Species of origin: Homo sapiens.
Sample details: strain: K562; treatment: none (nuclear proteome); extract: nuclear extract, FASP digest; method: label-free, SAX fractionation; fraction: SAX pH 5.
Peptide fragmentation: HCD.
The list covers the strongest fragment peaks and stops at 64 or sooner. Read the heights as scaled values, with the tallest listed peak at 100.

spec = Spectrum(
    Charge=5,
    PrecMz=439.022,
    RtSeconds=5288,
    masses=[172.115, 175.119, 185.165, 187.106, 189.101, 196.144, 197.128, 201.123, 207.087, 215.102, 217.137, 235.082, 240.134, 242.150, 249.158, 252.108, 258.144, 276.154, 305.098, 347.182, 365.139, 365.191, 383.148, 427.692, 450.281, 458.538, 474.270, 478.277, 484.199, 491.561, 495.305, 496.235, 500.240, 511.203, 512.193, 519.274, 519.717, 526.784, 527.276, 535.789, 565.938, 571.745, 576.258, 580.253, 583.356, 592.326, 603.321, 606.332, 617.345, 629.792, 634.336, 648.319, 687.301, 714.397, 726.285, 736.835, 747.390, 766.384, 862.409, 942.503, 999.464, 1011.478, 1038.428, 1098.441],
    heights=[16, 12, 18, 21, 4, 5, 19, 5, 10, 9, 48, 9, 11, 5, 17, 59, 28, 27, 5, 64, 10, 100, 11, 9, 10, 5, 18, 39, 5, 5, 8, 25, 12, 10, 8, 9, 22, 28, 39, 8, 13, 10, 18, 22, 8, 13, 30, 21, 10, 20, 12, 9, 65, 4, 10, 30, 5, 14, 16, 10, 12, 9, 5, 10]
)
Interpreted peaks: 276.154 (y2 +EK) | 519.274 (y4 +KD) | 648.319 (y5 +E) | 747.390 (y6 +V) | 862.409 (y7 +D) | 999.464 (y8 +H) | 500.240 (y8²⁺) | 580.253 (y9²⁺ +C[Carbamidomethyl]) | 629.792 (y10²⁺ +V) | 687.301 (y11²⁺ +D) | 458.538 (y11³⁺) | 736.835 (y12²⁺ +V) | 491.561 (y12³⁺) | 252.108 (b2 +HN) | 365.191 (b3 +I) | 478.277 (b4 +L) | 606.332 (b5 +Q) | 258.144 (y2-H2O) | 571.745 (y9-NH3²⁺) | 235.082 (b2-NH3) | 347.182 (b3-H2O) | 450.281 (a4) | 187.106 (int VD-CO) | 215.102 (int VD) | 242.150 (int LQ) | 512.193 (int DVC[Carbamidomethyl]H)
ID: HNILQIVDVC[Carbamidomethyl]HDVEKDEK (99%)
Formula: C93H151N27O32S
Monoisotopic mass: 2190.0739 Da
Backbone bonds with an ion: 14 of 17
Taxon: Homo sapiens
Observed mass: 2190.074 Da
Order taken from the database: H1-N2, K15-D16, E17-K18